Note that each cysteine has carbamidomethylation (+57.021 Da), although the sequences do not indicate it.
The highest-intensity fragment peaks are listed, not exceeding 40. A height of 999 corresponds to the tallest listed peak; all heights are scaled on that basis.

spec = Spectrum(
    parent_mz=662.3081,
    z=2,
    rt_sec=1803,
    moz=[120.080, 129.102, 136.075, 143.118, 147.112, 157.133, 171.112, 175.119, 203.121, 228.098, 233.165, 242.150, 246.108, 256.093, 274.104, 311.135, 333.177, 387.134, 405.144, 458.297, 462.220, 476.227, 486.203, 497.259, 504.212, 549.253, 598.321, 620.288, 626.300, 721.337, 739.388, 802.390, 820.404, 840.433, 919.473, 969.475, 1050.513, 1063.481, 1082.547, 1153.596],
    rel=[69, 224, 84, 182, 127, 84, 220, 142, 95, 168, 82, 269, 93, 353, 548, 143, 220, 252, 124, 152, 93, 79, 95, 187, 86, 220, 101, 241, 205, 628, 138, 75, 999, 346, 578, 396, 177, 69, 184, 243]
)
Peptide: DGTMVVTASEGEK 99%
PTMs: none; Molecular formula: C53H90N14O23S; Calculated monoisotopic mass: 1322.6024 Da; Mass error: -0.6 ppm; Intensity explained: 59%; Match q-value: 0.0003
Peak assignments:
147.11 → y(1)+ +K
333.18 → y(3)+ +GE
462.22 → y(4)+ +E
549.25 → y(5)+ +S
620.29 → y(6)+ +A
721.34 → y(7)+ +T
820.40 → y(8)+ +V
919.47 → y(9)+ +V
1050.51 → y(10)+ +M
274.10 → b(3)+ +DGT
405.14 → b(4)+ +M
504.21 → b(5)+ +V
129.10 → y(1)-H2O+
802.39 → y(8)-H2O+
256.09 → b(3)-H2O+
387.13 → b(4)-H2O+
486.20 → b(5)-H2O+
246.11 → a(3)+

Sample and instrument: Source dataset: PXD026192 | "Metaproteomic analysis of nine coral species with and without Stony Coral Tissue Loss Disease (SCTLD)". Coral skeleton with tissue was lysed in 5% SDS by brushing and tip sonication, then reduced (DTT), alkylated (CAA) and trypsin-digested on micro S-traps; label-free bottom-up LC-MS/MS on an Orbitrap Fusion Lumos. Proteolysis: trypsin. Instrument = Orbitrap Fusion Lumos.